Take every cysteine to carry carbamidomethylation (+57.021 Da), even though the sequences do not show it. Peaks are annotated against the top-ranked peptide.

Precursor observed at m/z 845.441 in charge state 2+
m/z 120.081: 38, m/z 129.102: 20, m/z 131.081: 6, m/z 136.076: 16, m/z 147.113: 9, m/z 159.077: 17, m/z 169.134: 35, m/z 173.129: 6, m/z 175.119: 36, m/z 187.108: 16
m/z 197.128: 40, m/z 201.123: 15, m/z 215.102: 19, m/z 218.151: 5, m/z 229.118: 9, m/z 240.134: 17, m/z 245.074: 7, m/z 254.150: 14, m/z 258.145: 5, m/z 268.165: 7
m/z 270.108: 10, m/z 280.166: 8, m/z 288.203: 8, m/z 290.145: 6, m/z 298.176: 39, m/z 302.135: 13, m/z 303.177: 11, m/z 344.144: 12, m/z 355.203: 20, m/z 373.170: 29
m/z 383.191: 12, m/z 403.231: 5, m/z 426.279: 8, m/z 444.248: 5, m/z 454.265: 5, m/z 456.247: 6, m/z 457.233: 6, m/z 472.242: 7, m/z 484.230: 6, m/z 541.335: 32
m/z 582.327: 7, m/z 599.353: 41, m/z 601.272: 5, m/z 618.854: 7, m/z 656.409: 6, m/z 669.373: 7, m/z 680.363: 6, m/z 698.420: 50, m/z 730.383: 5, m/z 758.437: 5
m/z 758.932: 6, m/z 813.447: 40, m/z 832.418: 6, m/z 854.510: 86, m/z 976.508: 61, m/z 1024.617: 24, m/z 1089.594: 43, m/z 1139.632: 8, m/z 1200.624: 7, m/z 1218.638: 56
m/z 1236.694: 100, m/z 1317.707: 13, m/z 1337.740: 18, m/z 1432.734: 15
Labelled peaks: y_1 +R = 175.119 | y_2 +D = 290.145 | y_3 +I = 403.231 | y_5 +PV = 599.353 | y_6 +V = 698.420 | y_7 +N[Deamidated] = 813.447 | y_8 +Y = 976.508 | y_9 +L = 1089.594 | y_10 +E = 1218.638 | y_11 +V = 1317.707 | y_12 +D = 1432.734 | b_2 +AS = 159.077 | b_3 +V = 258.145 | b_4 +D = 373.170 | b_5 +V = 472.242 | y_5-17 = 582.327 | y_10-18 = 1200.624 | b_3-18 = 240.134 | a_2 = 131.081 | a_5 = 444.248 | internal-SVD = 302.135 | internal-DVE = 344.144 | internal-DVEL = 457.233 | Imm-Y = 136.076
Assignment: ASVDVELYN[Deamidated]VPVIDR (prob. 99%)
Modifications: deamidation on N9 | Bond coverage: 12 of 14 | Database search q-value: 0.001 | Order taken from the database: A1-S2, P11-V12

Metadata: Conditions of this sample: organism: Metallosphaera javensis and Candidatus Micrarchaeota ARM-1; material: whole cells; treatment: co-culture with symbiont ARM-1. Peptides were generated by digestion with trypsin. Spectra were recorded on Orbitrap Exploris 480 using HCD fragmentation.